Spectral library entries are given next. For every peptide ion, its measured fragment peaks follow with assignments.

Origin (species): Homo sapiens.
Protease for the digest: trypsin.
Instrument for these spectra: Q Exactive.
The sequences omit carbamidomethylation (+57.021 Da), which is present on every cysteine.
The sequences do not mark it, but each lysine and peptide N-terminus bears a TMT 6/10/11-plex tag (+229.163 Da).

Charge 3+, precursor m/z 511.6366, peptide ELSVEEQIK
(110.071,51); (115.086,39); (116.070,41); (120.080,45);
(133.042,42); (136.075,43); (146.060,88); (158.092,89);
(167.081,57); (173.091,43); (175.118,261); (175.156,42);
(176.159,66); (188.070,64); (188.159,63); (195.076,52);
(197.128,104); (201.123,129) "int. LS"; (213.086,48); (229.118,65) "int. VE";
(230.170,655) "whole tag"; (240.097,124) "int. EQ-H2O"; (241.081,92); (258.108,50) "int. EQ";
(301.243,138); (304.160,56); (329.237,346); (331.218,98) "a1";
(344.212,110); (359.212,316) "b1"; (376.275,1000) "y1"; (415.193,49);
(432.219,120); (441.266,40); (442.321,280); (444.295,95);
(457.297,62); (459.239,54); (472.296,292) "b2"; (489.358,376) "y2";
(531.332,124) "a3"; (540.333,60); (541.316,305) "b3-H2O"; (543.368,74);
(545.303,154); (559.327,747) "b3"; (571.363,286); (586.339,39);
(600.390,119) "y3-NH3"; (617.417,92) "y3"; (620.345,54); (628.384,50);
(630.401,135) "a4"; (640.384,114) "b4-H2O"; (654.400,114); (658.395,268) "b4";
(660.329,110); (672.411,139); (688.346,48); (701.363,97);
(759.443,49) "a5"; (787.437,235) "b5"; (789.371,81); (916.478,77) "b6"
Assignment confidence: 0.99

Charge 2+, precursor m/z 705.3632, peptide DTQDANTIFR
(110.071,1000); (112.087,100) "imm R-NH3"; (115.086,48); (116.070,108);
(120.081,313) "imm F"; (133.043,101); (136.075,149); (158.092,124) "y1-NH3";
(175.119,506) "y1"; (175.156,68); (176.159,110); (188.159,165);
(190.097,94); (204.080,66); (210.024,71); (211.008,44);
(230.170,799) "whole tag"; (248.180,64); (269.124,43) "int. ANT-H2O"; (273.212,130);
(287.134,71) "int. ANT"; (305.160,122) "y2-NH3"; (322.187,98) "y2"; (331.217,147);
(345.140,43) "int. TQD"; (345.197,164) "b1"; (359.212,69); (363.096,43);
(376.274,104); (388.238,70); (406.228,188); (418.249,66) "a2";
(432.264,244); (446.244,90) "b2"; (458.281,45); (473.298,46);
(476.237,79); (482.254,100); (498.254,100); (507.258,89);
(517.355,72); (545.348,238); (574.301,88) "b3"; (617.345,44);
(646.395,183); (673.350,43); (674.391,810); (689.328,393) "b4";
(721.397,332) "y6"; (760.365,192) "b5"; (783.456,53); (789.369,47);
(811.453,48); (817.358,127); (870.470,54); (874.408,189) "b6";
(930.440,43); (947.456,61) "y8-NH3"; (957.443,92) "b7-H2O"; (975.455,84) "b7";
(1065.530,161) "y9"; (1188.572,74); (1251.593,112); (1252.591,157)
Assignment confidence: 0.99